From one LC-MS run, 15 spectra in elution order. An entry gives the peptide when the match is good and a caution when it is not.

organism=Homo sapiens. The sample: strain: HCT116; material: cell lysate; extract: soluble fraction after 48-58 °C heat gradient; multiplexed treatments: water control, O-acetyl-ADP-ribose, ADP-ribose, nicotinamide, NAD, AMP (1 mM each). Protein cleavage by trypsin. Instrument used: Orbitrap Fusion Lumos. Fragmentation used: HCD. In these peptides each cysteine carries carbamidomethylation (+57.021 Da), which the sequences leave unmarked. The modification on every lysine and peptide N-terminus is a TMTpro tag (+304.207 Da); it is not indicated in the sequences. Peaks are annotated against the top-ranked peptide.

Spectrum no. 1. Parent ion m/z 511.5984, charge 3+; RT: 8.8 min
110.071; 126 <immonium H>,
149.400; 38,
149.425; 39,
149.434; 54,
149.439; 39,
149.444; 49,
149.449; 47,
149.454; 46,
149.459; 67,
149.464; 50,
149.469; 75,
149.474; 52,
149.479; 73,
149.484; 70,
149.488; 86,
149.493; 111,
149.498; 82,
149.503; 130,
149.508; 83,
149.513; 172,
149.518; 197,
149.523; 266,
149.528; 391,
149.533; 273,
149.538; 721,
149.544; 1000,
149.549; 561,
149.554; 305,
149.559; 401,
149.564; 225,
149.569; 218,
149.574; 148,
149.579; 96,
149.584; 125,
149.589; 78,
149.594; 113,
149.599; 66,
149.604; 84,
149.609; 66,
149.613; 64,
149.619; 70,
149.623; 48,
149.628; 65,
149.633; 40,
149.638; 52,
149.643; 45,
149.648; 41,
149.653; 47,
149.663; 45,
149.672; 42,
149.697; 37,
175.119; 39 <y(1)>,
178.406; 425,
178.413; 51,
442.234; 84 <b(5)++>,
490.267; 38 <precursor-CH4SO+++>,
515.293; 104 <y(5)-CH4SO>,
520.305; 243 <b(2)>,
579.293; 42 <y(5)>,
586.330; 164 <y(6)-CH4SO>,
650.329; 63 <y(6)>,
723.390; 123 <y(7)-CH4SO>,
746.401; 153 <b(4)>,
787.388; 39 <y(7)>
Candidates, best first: {"TNPEHASVAM(ox)R": "40%", "other": "60%"}

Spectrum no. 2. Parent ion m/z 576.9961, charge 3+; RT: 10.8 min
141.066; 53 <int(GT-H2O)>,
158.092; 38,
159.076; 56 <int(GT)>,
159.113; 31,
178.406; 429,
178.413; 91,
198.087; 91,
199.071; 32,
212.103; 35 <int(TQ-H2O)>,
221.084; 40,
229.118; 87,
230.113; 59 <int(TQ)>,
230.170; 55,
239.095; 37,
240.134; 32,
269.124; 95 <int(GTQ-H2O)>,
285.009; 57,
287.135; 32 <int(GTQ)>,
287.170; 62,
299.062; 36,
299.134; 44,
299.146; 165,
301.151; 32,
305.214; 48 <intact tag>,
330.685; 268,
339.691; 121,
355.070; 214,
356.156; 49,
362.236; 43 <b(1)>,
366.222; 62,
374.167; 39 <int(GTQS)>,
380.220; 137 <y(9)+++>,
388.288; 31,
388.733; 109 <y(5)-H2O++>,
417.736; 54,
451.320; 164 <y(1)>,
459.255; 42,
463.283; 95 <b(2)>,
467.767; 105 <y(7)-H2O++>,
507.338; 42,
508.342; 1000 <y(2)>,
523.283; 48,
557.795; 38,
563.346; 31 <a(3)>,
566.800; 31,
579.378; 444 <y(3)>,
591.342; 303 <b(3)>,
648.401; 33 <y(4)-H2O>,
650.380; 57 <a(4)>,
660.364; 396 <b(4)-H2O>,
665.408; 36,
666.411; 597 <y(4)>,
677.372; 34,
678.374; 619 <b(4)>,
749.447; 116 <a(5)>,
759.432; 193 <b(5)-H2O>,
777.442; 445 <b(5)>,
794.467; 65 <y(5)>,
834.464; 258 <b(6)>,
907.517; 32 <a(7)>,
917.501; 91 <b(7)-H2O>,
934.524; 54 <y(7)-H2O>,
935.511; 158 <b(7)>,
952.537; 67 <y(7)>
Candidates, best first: {"GTQSVGTQSAGK": "99%"}
Monoisotopic mass: 1727.9663 Da
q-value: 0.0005
Species: Homo sapiens

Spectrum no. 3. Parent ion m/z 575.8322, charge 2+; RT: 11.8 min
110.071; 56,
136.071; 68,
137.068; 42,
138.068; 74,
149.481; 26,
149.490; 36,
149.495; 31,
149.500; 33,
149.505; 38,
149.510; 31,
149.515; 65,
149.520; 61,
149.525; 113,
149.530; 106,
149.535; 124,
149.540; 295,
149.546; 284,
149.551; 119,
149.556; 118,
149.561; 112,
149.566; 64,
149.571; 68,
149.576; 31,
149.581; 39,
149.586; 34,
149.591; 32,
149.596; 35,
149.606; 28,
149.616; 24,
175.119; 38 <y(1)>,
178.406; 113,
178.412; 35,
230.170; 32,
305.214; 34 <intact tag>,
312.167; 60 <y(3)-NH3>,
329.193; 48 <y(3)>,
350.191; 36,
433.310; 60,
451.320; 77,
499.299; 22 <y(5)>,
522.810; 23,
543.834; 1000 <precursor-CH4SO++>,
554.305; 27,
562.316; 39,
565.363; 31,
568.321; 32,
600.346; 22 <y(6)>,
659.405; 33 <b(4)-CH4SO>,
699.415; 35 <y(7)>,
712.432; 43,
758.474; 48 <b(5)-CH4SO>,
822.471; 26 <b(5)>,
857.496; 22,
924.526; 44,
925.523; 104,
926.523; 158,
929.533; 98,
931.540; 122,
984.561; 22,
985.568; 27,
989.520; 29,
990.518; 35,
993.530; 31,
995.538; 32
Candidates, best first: {"M(ox)VTAVPGR": "85%", "other": "15%"}
Monoisotopic mass: 1149.6501 Da
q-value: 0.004
Species: Homo sapiens

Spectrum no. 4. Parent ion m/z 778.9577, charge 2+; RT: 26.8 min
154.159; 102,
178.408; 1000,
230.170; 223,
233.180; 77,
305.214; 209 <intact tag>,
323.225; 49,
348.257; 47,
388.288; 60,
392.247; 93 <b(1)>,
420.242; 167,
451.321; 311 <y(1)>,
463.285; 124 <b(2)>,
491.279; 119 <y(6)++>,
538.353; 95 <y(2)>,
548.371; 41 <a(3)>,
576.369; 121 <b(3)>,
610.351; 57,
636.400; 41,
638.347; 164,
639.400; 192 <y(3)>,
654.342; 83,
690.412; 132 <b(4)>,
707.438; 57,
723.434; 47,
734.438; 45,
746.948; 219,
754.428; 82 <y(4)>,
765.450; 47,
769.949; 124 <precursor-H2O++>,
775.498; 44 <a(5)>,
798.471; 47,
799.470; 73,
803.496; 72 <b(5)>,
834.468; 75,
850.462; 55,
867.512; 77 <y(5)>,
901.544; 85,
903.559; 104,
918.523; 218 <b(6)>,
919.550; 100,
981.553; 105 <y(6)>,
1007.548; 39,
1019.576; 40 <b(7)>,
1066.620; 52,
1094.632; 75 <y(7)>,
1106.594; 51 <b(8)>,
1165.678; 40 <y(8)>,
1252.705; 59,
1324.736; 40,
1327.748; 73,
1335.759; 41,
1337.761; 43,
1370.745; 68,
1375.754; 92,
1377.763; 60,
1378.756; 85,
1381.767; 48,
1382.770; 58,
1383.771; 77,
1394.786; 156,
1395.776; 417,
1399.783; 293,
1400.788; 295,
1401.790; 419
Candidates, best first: {"SALNLDTSK": "99%"}
Monoisotopic mass: 1555.9067 Da
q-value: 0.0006
Species: Homo sapiens

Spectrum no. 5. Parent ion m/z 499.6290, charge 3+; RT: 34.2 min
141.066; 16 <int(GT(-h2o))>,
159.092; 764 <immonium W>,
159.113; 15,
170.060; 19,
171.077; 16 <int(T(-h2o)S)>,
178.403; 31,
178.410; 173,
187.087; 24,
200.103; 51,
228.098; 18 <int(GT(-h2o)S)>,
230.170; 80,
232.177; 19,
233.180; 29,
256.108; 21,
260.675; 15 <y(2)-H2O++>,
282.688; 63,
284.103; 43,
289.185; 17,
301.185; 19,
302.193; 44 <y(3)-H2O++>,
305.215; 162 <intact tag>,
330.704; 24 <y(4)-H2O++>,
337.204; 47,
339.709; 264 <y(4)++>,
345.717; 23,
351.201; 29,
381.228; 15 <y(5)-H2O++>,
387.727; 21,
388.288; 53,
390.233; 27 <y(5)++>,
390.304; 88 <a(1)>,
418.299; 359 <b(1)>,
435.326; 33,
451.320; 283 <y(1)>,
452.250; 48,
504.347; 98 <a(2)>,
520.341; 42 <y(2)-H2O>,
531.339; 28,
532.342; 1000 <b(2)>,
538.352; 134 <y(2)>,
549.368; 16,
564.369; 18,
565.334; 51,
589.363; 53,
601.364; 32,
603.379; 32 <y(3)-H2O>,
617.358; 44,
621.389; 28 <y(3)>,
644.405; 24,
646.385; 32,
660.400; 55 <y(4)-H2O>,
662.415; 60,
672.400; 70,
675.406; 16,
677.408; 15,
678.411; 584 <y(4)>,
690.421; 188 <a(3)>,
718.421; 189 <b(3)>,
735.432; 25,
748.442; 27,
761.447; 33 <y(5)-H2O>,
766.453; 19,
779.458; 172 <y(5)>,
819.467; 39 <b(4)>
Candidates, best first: {"LNWTGT(-h2o)SK": "85%", "LNWTGTS(-h2o)K": "5%"}
Monoisotopic mass: 1495.8644 Da
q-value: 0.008
Species: Homo sapiens

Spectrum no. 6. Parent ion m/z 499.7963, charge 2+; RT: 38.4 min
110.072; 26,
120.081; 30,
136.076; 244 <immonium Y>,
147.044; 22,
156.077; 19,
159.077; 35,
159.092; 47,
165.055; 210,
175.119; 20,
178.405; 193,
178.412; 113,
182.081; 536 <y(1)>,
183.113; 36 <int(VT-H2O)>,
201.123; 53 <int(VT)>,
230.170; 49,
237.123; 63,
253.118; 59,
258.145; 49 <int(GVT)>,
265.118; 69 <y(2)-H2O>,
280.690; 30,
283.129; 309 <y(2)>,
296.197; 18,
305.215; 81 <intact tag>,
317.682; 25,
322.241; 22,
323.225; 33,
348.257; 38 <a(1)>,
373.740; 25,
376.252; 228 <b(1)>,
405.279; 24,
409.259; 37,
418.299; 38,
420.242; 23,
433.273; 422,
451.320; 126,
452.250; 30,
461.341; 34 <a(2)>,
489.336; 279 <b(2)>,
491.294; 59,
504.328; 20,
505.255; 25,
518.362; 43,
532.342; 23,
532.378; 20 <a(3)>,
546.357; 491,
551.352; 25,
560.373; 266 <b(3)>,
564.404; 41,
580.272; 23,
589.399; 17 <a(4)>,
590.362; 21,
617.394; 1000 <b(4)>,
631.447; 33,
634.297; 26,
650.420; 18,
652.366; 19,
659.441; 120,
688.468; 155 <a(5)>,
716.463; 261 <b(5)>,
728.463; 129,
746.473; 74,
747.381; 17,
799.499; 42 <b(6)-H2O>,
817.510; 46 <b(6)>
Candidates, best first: {"ALAGVTY": "99%"}
Monoisotopic mass: 997.5769 Da
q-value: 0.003
Species: Homo sapiens

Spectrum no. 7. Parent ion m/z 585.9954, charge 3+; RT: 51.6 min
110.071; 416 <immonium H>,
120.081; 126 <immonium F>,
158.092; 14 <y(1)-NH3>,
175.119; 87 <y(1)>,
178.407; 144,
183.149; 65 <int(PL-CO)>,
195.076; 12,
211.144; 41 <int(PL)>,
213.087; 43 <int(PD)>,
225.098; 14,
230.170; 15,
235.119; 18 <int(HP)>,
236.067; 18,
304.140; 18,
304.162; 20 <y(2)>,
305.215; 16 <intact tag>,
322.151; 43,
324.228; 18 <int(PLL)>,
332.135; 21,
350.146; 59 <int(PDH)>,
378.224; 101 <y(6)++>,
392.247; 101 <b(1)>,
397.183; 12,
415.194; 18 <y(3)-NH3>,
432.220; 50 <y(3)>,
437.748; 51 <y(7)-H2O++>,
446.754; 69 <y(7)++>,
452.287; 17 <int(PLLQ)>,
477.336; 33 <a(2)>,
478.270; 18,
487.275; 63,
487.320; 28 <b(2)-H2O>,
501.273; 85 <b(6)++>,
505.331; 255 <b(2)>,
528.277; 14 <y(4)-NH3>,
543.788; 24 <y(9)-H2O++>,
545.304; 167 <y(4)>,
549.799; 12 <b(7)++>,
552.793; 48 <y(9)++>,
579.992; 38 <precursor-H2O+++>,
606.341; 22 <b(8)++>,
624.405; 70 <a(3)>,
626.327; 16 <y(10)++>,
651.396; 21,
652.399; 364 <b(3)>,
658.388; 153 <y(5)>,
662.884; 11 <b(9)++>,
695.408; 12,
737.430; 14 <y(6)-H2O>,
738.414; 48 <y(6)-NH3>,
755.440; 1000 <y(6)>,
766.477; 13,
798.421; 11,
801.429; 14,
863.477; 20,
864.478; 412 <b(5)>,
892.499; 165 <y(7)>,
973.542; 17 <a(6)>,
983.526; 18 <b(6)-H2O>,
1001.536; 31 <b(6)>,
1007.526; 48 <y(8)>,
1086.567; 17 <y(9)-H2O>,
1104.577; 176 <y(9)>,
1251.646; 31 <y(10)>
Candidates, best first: {"SLFPDHPLLQER": "99%"}
Monoisotopic mass: 1754.9640 Da
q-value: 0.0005
Species: Homo sapiens

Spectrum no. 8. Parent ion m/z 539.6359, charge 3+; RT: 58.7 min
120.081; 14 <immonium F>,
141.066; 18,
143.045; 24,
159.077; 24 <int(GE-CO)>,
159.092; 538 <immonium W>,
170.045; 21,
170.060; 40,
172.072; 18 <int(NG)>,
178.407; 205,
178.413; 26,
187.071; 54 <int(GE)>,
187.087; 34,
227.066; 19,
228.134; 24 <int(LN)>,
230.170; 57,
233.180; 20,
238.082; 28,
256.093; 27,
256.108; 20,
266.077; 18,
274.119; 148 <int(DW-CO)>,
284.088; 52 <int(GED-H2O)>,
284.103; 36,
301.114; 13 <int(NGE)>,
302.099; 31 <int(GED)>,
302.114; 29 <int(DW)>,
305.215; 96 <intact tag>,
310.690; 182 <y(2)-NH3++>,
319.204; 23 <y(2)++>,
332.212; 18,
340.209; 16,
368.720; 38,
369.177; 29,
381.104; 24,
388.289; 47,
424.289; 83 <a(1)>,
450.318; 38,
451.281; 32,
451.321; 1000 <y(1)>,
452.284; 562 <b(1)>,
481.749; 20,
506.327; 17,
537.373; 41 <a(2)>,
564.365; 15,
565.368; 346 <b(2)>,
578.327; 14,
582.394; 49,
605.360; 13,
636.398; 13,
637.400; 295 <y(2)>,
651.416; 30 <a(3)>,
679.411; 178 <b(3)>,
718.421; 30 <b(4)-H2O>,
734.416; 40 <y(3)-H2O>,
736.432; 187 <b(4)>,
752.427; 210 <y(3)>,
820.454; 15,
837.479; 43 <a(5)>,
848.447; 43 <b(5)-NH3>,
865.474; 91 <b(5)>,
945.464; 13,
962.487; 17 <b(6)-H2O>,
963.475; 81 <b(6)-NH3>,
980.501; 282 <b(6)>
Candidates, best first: {"FLNGEDWK": "99%"}
Monoisotopic mass: 1615.8855 Da
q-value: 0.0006
Species: Homo sapiens

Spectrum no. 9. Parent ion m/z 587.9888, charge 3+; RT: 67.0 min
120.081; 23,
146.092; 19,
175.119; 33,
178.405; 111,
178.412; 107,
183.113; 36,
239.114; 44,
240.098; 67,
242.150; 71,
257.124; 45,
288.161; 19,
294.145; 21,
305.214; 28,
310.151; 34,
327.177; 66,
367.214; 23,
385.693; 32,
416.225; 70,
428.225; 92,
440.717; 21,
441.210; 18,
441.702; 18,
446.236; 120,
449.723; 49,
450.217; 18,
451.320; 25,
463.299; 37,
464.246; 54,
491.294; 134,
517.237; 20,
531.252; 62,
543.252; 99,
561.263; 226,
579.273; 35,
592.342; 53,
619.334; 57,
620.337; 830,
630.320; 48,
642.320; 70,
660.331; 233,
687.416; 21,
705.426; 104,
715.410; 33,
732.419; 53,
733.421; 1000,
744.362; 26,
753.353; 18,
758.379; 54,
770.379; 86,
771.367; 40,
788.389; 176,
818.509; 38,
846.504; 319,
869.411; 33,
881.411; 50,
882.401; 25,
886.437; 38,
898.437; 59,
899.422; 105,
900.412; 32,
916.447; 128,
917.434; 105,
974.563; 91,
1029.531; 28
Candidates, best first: unidentified

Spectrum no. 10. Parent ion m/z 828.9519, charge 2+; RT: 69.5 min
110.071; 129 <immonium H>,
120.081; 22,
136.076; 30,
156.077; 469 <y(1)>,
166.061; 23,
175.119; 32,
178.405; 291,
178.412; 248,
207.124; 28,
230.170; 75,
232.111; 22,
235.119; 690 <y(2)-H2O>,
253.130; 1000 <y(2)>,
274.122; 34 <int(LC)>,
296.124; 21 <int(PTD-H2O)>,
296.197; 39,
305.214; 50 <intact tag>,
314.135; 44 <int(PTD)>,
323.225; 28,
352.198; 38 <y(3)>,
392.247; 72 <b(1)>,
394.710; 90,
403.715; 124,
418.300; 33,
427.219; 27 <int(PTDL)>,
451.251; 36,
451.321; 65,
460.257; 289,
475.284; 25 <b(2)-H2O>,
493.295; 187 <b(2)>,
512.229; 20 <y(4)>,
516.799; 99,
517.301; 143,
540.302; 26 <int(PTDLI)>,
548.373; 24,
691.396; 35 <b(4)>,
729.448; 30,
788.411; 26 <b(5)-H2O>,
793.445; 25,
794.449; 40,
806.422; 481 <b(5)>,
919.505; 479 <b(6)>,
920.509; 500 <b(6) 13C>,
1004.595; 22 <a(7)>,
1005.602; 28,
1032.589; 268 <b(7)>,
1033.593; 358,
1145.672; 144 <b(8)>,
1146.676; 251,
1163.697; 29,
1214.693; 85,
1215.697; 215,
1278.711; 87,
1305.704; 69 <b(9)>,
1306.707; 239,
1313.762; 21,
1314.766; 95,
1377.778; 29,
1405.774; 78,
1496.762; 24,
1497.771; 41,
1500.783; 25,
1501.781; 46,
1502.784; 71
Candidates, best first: {"STPTDLILCVPH": "99%"}
Monoisotopic mass: 1655.8877 Da
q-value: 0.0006
Species: Homo sapiens

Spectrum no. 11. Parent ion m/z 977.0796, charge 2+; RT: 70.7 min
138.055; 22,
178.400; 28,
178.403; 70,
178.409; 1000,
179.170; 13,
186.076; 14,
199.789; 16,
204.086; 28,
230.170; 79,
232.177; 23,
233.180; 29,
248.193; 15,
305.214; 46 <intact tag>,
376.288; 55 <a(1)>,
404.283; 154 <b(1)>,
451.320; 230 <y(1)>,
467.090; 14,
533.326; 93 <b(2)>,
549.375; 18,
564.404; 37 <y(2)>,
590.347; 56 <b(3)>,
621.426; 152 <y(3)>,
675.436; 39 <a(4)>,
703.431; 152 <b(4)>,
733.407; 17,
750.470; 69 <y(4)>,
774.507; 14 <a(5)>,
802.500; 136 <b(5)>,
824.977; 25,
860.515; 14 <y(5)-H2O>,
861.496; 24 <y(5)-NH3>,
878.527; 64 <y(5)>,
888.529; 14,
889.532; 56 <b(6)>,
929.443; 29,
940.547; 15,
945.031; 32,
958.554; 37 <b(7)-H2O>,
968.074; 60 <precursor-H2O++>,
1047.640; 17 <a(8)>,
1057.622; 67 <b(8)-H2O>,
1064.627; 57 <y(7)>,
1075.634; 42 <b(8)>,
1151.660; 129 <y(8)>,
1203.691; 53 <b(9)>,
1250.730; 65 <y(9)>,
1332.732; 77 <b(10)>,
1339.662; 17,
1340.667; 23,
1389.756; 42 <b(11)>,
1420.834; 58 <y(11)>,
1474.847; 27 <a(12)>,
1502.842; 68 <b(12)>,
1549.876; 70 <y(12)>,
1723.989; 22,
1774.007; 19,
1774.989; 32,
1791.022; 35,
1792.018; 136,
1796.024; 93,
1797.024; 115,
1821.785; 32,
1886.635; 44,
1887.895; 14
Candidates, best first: {"VEGLVSSVQEGIK": "99%"}
Monoisotopic mass: 1952.1439 Da
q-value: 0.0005
Species: Homo sapiens

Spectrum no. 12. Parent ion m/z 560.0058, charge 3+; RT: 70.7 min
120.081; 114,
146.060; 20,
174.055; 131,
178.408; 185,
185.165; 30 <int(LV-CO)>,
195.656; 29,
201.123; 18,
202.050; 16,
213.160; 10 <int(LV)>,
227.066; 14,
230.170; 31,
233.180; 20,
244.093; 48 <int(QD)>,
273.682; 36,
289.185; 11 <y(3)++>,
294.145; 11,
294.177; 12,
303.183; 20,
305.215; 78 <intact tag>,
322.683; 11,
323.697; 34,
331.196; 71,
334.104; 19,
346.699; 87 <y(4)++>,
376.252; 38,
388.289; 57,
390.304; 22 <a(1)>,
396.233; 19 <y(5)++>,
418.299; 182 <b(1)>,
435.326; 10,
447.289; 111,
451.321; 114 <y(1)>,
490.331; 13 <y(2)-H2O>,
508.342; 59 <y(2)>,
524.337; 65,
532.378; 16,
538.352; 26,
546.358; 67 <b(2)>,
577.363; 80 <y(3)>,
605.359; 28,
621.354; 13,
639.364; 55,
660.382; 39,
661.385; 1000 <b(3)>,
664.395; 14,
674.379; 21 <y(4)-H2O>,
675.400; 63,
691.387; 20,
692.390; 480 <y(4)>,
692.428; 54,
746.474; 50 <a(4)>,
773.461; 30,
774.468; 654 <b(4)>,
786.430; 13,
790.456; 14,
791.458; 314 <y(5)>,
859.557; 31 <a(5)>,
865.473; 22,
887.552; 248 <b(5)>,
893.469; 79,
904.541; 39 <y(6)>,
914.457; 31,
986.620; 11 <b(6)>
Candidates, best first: {"IQDLLVDS(-h2o)GK": "85%", "other": "15%"}
Monoisotopic mass: 1676.9958 Da
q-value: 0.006
Species: Homo sapiens

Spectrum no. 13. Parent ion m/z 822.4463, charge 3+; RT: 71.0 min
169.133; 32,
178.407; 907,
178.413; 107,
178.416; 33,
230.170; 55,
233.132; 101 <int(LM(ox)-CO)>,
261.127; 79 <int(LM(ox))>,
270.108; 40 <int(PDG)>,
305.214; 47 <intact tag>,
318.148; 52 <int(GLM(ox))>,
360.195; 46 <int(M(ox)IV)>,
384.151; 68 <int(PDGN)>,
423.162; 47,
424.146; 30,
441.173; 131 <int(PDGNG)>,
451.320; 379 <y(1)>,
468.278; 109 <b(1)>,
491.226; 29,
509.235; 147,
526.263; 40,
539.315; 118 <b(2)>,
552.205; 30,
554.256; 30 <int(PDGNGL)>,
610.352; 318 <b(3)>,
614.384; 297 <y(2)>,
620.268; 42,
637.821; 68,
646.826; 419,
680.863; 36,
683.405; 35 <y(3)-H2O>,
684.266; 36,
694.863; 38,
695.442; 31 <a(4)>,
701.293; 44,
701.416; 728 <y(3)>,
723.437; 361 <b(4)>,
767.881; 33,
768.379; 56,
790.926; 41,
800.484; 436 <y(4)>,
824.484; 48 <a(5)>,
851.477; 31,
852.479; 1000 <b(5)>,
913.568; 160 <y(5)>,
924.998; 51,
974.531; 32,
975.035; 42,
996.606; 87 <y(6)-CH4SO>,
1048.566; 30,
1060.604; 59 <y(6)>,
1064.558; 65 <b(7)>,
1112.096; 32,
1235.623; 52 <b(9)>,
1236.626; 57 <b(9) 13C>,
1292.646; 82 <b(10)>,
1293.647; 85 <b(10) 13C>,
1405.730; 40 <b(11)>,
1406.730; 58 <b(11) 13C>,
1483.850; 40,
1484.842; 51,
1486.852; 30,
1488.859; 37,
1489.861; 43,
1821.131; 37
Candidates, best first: {"YAAIEPDGNGLM(ox)IVSYK": "99%"}
Monoisotopic mass: 2464.3169 Da
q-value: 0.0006
Species: Homo sapiens

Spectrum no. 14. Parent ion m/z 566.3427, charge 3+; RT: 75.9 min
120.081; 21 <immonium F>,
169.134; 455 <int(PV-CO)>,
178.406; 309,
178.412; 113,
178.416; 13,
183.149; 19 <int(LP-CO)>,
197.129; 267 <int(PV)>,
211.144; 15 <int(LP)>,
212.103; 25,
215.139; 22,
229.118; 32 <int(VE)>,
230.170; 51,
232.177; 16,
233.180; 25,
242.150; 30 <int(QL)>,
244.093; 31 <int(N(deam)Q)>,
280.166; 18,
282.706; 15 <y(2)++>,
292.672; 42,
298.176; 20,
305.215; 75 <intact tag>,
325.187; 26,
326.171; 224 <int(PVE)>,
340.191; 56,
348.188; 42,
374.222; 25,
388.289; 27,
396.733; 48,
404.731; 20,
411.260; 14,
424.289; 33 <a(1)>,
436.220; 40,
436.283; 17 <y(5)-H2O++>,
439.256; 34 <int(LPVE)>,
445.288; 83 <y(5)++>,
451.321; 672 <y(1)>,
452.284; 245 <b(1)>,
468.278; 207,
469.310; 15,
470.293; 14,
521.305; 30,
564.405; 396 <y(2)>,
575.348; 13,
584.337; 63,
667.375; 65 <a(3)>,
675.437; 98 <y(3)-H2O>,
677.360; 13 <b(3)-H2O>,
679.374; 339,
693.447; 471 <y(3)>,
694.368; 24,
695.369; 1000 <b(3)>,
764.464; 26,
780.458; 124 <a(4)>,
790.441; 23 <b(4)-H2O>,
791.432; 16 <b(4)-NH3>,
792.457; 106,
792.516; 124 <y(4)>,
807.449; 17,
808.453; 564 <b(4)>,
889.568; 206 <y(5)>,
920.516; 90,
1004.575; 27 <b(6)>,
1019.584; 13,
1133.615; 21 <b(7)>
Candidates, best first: {"FN(deam)QLPVELK": "70%", "FNQ(deam)LPVELK": "30%"}
Species: Homo sapiens

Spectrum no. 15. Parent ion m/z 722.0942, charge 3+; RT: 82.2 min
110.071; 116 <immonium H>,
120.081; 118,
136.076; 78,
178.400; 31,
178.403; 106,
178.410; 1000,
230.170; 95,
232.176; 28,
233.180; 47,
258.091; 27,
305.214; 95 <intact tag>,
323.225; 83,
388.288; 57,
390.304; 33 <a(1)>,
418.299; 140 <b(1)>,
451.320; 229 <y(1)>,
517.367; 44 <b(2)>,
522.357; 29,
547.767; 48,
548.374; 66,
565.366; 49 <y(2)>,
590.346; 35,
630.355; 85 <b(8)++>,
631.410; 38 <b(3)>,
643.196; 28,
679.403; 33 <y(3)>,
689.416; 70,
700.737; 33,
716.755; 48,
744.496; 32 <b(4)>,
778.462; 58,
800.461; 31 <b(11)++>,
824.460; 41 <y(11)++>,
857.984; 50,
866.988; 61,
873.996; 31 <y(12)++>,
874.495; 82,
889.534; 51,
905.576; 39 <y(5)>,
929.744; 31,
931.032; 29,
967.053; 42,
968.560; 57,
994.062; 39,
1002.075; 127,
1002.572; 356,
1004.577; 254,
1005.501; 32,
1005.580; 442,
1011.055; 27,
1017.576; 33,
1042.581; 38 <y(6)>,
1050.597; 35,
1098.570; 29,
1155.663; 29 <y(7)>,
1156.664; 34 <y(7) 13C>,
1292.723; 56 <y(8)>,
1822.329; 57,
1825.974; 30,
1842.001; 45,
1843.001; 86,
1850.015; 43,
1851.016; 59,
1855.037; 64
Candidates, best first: {"LVNLQHLDLLNNK and a sodium ion in place of a proton (+21.982 Da), position not fixed by the fragments": "90%"}
Species: Homo sapiens